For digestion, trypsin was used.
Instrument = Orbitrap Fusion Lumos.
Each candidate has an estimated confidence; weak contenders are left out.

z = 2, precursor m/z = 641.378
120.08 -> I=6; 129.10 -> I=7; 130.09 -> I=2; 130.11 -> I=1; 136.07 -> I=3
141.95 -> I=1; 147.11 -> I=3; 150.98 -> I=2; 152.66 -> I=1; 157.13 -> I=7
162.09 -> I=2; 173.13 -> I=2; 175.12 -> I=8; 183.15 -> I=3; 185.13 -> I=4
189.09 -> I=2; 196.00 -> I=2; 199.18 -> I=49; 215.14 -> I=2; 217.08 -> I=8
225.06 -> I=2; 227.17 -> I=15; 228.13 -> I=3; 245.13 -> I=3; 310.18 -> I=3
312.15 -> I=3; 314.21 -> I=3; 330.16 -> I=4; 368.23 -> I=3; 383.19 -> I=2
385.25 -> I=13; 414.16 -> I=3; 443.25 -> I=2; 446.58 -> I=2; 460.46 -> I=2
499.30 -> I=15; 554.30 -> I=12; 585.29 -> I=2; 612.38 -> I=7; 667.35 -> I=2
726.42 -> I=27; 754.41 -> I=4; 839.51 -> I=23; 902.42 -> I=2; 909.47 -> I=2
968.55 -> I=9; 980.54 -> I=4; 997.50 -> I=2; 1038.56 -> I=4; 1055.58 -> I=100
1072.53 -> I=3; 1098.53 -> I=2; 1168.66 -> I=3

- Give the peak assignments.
  175.12,y1
385.25,y3
499.30,y4
612.38,y5
726.42,y6
839.51,y7
968.55,y8
1055.58,y9
1168.66,y10
227.17,b2
314.21,b3
443.25,b4
368.23,y3-NH3
1038.56,y9-NH3
199.18,a2
189.09,internal SE-CO
217.08,internal SE
228.13,internal LN
312.15,internal ISE-H2O
330.16,internal ISE

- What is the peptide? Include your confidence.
  LISELNINPIR (high)

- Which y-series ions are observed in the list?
  y1, y3, y4, y5, y6, y7, y8, y9 and y10.

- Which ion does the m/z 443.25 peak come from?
  At m/z 443.25: b4, corresponding to the first 4 residues (LISE), charge 1+.

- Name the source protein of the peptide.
  Alanine racemase (Fjoh_1318, A5FKC2), residues 646 to 656.